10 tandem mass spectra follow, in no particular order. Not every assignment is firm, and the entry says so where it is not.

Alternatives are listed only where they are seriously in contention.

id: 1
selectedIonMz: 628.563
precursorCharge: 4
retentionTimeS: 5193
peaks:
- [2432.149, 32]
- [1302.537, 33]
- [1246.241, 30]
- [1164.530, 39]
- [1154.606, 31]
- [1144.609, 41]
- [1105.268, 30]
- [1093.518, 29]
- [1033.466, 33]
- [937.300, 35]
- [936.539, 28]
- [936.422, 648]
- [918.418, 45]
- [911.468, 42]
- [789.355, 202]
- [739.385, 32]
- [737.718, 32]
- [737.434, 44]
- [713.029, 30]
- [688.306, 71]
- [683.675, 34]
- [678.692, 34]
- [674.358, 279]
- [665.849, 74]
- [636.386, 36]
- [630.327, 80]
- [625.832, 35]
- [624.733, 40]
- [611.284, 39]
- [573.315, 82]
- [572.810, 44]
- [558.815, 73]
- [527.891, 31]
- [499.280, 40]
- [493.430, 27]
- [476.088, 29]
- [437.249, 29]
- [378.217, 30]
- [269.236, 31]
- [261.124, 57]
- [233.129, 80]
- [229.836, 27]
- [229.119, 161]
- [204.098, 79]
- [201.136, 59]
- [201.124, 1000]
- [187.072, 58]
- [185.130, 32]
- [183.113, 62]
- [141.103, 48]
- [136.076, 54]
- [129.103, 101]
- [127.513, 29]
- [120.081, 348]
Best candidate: DLFTTREWDPPNKAKTPYFNA (90%)
Explained intensity: 51% | Cleavages seen: 6 of 20
Ion assignments:
201.124	a2
120.081	imm F
674.358	y12++
229.119	b2
233.129	int(PY-CO)
204.098	y2
665.849	y12-NH3++
187.072	y2-NH3
261.124	int(PY)
136.076	imm Y
911.468	y8
1164.530	b9
611.284	y5
636.386	int(PPNKAK)
625.832	y11++
437.249	int(PPNK)

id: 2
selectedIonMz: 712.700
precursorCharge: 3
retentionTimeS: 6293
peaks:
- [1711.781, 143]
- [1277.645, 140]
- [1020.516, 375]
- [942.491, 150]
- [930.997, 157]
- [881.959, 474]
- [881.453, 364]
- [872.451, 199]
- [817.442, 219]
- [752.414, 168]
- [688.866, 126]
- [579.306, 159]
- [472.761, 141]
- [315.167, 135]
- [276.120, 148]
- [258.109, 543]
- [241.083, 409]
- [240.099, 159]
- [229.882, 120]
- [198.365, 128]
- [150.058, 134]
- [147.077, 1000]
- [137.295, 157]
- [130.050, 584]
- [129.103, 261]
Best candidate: DREGKSSLFKELLEEVEQ (90%)
Explained intensity: 69% | Cleavages seen: 8 of 17
Ion assignments:
147.077	y1
130.050	y1-NH3
258.109	y2-H2O
881.959	b15++ isotope
1020.516	b9
881.453	b15++
872.451	b15-H2O++
752.414	b13++
579.306	y15+++
930.997	b16++
276.120	y2
1277.645	b11
315.167	int(EGK)
688.866	y11++

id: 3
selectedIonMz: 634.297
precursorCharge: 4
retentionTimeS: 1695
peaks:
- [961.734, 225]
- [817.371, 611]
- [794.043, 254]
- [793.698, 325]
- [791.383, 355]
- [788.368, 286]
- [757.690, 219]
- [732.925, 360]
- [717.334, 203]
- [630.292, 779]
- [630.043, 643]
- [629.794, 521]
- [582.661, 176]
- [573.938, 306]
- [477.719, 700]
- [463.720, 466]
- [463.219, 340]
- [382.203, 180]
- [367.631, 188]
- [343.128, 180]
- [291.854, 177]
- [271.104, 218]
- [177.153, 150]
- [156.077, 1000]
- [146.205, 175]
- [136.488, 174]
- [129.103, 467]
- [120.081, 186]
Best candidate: DRLSESEHFKNEHHNKQFDH (90%)
Explained intensity: 59% | Cleavages seen: 7 of 19
Ion assignments:
156.077	y1
630.292	precursor-NH3++++ isotope
477.719	b8++
630.043	precursor-NH3++++
817.371	b7
629.794	precursor-H2O++++
463.219	y7++
793.698	b19+++
788.368	y6
271.104	y2
717.334	y11++
120.081	imm F

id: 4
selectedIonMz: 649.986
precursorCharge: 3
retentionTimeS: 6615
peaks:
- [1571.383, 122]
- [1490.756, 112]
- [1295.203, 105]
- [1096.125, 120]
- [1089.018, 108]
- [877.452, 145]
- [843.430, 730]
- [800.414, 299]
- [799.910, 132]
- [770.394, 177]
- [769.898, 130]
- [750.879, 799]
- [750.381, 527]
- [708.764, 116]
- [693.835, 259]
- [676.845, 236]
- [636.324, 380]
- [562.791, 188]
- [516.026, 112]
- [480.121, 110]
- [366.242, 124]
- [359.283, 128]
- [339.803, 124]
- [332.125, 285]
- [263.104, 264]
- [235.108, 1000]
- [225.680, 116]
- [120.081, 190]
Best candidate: DFSVIDTEFSSIRERF (90%)
Explained intensity: 66% | Cleavages seen: 5 of 15
Ion assignments:
235.108	a2
750.879	y12++ isotope
843.430	y14++
750.381	y12++
636.324	y10++
332.125	b3-H2O
263.104	b2
693.835	y11++
120.081	imm F
877.452	y7-NH3
799.910	y13++

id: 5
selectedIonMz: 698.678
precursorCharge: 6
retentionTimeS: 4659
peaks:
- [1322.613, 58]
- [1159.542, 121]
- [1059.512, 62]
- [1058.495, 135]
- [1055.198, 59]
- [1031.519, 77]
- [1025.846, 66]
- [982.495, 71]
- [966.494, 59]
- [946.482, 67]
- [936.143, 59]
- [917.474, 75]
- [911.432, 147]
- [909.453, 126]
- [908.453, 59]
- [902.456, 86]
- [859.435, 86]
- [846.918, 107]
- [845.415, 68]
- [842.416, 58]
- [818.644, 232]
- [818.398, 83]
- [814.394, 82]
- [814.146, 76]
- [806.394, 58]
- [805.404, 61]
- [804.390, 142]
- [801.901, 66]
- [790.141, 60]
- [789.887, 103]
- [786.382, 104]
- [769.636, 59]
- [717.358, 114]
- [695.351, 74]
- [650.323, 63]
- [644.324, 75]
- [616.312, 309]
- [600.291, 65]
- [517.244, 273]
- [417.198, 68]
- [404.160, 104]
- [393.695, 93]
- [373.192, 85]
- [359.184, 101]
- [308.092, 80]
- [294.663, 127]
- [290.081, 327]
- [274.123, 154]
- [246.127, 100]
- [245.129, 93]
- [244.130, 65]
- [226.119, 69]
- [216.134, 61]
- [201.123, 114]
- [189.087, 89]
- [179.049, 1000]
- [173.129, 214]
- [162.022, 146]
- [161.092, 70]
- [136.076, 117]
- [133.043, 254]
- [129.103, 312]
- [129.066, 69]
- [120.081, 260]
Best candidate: DKC[+57.0215]LVTSLDTATAGHGRRTQHNVSKMYTFSKIFGAEC[+57.0215] (90%)
Explained intensity: 66% | Cleavages seen: 14 of 36
Ion assignments:
179.049	y1
290.081	y2-H2O
616.312	b5
517.244	b4
120.081	imm F
133.043	imm C(cam)
173.129	int(VT-CO)
274.123	int(C[+57.0215]L)
911.432	y8
804.390	b7
1058.495	y9
1159.542	y10
136.076	imm Y
717.358	b6
201.123	int(VT)
786.382	b7-H2O
404.160	b3
359.184	b6++
246.127	int(C[+57.0215]L-CO)
393.695	b7-H2O++
189.087	int(TS)
373.192	int(C[+57.0215]LV)
814.394	b16++
308.092	y2
917.474	b8
644.324	b12-H2O++
161.092	int(TS-CO)
129.066	int(AG)
226.119	b2-H2O
417.198	int(TSLD)
244.130	b2
216.134	a2
806.394	y7-H2O
1322.613	y11

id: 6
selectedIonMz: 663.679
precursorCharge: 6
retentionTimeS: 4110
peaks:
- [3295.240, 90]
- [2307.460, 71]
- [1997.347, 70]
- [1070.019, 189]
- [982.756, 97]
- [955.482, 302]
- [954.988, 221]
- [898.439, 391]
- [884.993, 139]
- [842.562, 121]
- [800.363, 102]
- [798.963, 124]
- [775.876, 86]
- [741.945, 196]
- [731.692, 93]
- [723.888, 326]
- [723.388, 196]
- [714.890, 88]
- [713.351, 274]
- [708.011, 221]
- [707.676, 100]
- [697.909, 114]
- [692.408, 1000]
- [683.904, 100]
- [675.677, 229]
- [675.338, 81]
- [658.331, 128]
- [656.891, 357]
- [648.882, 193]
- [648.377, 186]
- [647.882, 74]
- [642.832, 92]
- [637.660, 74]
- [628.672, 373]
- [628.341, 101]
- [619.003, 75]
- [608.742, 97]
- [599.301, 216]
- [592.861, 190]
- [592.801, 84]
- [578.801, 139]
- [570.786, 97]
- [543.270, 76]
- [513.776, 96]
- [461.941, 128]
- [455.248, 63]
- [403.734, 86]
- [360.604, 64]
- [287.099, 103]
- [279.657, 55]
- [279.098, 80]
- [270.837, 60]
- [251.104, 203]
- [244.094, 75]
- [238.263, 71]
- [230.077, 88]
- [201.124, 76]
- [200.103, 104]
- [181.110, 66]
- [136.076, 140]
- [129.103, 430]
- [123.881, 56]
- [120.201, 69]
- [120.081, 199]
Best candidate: DYKLKC[+57.0215]VFESPRGTNLNDAGDNVAQNEVAKKRVAVA (90%)
Explained intensity: 52% | Cleavages seen: 12 of 35
Ion assignments:
692.408	y13++
898.439	b15++
656.891	y12++
955.482	b16++ isotope
713.351	b18+++
954.988	b16++
599.301	b15+++
251.104	a2
120.081	imm F
741.945	y14++
592.861	y11++
648.377	b5
136.076	imm Y
884.993	y17++
461.941	y13+++
798.963	y15++
842.562	y8
200.103	int(AQ)
287.099	int(GDN)
683.904	y13-NH3++
230.077	int(ND)
675.338	b11-H2O++
279.098	b2
244.094	int(NE)
647.882	y12-H2O++

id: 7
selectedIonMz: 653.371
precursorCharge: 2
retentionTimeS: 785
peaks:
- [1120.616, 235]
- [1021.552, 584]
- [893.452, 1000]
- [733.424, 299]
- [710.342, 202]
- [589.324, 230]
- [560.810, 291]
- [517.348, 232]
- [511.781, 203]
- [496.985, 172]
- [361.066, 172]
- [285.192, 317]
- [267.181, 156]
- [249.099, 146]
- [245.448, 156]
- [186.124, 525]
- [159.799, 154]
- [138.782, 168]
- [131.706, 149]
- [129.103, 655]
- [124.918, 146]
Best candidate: GKVKC[+57.0215]SELRTK (99%)
Explained intensity: 69% | Cleavages seen: 5 of 10
Ion assignments:
893.452	y7
129.103	y1-H2O
1021.552	y8
186.124	b2
285.192	b3
733.424	y6
560.810	y9++
1120.616	y9
517.348	y4
267.181	b3-H2O

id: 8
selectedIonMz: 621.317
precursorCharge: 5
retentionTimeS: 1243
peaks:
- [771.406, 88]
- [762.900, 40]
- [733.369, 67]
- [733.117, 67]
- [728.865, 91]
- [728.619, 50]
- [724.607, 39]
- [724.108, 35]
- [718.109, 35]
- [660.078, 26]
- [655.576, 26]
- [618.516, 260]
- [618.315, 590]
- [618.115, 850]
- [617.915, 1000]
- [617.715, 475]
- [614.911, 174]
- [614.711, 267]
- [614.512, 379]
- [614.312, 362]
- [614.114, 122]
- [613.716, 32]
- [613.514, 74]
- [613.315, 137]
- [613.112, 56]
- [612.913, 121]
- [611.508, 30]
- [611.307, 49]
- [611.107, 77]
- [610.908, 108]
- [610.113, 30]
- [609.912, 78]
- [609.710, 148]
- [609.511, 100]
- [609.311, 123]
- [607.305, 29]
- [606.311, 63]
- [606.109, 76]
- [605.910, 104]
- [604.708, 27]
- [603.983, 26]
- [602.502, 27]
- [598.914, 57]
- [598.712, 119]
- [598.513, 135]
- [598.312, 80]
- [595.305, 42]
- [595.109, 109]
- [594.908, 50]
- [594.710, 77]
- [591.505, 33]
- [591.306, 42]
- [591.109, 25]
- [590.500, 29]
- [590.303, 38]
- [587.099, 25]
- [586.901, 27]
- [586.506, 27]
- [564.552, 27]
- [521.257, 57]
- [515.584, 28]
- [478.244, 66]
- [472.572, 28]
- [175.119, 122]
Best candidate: DERYRERRDREPPPPERERDHRR (60%)
Ion assignments:
617.915	precursor-NH3^5
618.115	precursor-NH3^5 isotope
618.315	b14+++
617.715	precursor-H2O^5
598.513	y22^5 isotope
175.119	y1
598.712	y22^5 2nd isotope
771.406	y12++
598.312	y22^5
478.244	b10+++
598.914	y22^5 3rd isotope
521.257	b11+++
762.900	y12-NH3++

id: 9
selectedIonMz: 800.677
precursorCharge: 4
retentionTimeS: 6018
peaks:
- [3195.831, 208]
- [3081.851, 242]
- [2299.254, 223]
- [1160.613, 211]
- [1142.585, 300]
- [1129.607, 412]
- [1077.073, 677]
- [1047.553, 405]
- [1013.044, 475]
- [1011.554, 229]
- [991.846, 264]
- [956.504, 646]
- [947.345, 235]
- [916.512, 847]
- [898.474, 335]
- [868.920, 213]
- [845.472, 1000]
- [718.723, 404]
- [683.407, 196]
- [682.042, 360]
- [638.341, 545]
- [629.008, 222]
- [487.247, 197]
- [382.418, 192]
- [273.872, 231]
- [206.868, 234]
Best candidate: DALERELALMKLRNEELQMAASENIALK (90%)
Explained intensity: 52% | Cleavages seen: 8 of 27
Ion assignments:
845.472	y8
916.512	y9
1077.073	b18++
956.504	b16++
1013.044	b17++
1047.553	y10
898.474	b8
1142.585	b10
1011.554	b9

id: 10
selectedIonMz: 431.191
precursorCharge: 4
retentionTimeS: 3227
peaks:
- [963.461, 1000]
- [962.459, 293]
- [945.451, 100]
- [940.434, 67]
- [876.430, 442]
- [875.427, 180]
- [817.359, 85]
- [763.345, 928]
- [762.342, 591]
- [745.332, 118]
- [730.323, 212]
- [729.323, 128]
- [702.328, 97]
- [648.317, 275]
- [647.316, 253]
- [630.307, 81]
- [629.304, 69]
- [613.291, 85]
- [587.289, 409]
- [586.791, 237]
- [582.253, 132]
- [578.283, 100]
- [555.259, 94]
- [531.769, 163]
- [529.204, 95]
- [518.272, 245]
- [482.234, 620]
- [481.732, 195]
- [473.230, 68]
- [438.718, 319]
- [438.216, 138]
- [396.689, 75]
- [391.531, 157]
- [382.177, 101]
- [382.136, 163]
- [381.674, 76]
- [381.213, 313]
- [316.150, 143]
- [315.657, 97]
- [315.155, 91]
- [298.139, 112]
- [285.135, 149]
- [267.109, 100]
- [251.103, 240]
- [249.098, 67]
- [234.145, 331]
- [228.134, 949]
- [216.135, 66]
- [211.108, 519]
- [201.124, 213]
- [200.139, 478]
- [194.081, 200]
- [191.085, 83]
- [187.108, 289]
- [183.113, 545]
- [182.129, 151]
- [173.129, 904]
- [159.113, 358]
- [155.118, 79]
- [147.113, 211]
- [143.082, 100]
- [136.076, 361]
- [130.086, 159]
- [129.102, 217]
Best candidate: DYSMNHMVRKYDY (60%)
Ion assignments:
136.076	imm Y
251.103	a2
613.291	y9++

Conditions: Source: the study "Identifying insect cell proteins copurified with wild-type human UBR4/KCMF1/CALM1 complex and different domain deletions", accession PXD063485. The analysed material came from Trichoplusia ni. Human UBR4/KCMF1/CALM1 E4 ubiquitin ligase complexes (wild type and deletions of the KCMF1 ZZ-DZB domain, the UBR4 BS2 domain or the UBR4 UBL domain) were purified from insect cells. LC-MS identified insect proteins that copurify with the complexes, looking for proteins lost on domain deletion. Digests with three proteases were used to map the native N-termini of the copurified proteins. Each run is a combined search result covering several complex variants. For digestion, Asp-N was used. The mass spectrometer used was Orbitrap Exploris 480, with HCD as the fragmentation method.